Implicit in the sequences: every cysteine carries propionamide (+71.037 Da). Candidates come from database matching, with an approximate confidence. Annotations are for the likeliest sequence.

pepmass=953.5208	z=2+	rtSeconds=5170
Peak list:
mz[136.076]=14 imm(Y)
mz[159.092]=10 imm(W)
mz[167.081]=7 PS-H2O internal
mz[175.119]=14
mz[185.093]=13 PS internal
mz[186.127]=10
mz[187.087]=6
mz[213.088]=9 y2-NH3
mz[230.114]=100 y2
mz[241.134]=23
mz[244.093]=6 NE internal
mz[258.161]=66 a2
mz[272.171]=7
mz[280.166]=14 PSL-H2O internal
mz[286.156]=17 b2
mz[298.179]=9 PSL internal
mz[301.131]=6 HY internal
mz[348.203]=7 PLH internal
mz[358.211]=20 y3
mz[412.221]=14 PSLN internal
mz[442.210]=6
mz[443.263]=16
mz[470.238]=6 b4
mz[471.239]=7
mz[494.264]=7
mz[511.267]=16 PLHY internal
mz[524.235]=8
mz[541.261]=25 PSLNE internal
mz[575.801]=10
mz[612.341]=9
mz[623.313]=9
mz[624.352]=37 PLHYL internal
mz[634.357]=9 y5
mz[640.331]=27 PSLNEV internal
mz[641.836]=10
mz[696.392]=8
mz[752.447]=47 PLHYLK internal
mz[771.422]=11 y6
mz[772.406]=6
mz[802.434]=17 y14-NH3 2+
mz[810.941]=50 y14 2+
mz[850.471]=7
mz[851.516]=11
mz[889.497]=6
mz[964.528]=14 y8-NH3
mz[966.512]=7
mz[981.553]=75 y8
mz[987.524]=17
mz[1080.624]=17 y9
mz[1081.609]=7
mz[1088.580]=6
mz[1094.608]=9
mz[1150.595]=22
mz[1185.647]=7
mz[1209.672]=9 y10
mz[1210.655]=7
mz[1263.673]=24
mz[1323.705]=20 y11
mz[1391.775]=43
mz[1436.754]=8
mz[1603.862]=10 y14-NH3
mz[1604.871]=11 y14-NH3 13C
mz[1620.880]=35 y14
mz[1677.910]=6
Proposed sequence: WVPSLNEVPLHYLKPN - 0.99
Modified residues: none; Calculated mass: 1905.0149 Da; Share of listed intensity explained: 69%; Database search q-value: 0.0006; Termini: one end was not made by the enzyme

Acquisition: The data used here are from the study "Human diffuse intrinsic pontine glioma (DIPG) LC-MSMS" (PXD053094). The sample was obtained from Homo sapiens. Experimental condition: material: anti-Flag immunoprecipitate from whole-cell lysate; extract: Flag affinity pull-down, SDS-PAGE gel bands. Digested with trypsin. How were the spectra acquired? On Q Exactive HF, using HCD.